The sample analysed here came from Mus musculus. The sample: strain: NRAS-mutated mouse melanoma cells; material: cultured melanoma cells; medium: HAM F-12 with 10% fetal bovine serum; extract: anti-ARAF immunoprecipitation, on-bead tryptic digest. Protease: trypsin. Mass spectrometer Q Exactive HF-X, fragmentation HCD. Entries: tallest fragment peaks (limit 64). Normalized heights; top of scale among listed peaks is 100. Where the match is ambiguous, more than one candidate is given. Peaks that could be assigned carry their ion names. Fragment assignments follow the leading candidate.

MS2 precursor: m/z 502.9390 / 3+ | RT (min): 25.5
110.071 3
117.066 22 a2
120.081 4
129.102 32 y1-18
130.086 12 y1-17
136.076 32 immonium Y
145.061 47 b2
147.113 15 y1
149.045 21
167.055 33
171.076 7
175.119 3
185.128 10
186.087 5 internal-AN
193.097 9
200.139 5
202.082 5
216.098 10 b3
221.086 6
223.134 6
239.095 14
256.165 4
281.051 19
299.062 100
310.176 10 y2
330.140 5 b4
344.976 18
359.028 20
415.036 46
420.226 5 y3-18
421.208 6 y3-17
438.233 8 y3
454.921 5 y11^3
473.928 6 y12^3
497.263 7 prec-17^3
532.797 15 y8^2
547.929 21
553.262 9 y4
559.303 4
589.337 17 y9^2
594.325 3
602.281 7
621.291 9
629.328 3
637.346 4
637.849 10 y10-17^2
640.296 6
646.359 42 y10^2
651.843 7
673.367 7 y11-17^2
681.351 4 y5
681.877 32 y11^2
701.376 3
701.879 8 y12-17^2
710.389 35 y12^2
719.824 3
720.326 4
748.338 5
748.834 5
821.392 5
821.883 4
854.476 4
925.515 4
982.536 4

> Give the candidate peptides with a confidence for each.
SGANINRIKDQYK [very strong, 99%]